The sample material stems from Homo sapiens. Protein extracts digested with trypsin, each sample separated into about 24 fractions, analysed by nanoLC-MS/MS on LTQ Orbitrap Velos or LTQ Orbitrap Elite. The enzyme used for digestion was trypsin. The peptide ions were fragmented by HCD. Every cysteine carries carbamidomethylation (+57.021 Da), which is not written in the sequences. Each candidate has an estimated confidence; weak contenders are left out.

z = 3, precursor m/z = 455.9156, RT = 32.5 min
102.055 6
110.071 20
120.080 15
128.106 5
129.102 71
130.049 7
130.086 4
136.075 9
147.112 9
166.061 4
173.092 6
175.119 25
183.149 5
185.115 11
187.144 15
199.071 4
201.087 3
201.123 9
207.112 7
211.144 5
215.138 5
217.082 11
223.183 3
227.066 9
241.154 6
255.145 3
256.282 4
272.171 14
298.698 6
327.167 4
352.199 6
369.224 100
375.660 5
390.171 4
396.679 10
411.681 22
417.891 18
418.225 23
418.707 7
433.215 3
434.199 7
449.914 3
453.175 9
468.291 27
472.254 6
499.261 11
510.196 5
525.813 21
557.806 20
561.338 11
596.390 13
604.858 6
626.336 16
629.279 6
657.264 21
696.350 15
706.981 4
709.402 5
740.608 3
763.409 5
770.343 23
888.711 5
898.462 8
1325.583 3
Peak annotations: [(175.119, "y1 +R"), (272.171, "y2 +P"), (369.224, "y3 +P"), (185.115, "y3^2"), (468.291, "y4 +V"), (596.390, "y5 +K"), (298.698, "y5^2"), (525.813, "y9^2"), (561.338, "y10^2 +A"), (604.858, "y11^2 +S"), (453.175, "b4"), (510.196, "b5 +G"), (657.264, "b6 +F"), (770.343, "b7 +L"), (499.261, "b9^2 +KV"), (255.145, "y2-17"), (352.199, "y3-17"), (227.066, "b2-18"), (130.049, "a1"), (217.082, "a2"), (449.914, "precursor-18^3"), (110.071, "imm H"), (120.080, "imm F")]
Candidate: [+42.0106]-DSAHGFLKVPPR
Confidence: very high
Runners-up: -
Modifications: acetylation on the N-terminus; Calculated mass: 1364.7201 Da; Error: +3.6 ppm; Bonds covered: 11 of 11; Protein match: Serotransferrin (TF, P02787); Protein positions: 316-327; Taxon: Homo sapiens; Neutral mass: 1364.725 Da; Order not shown by the fragments: none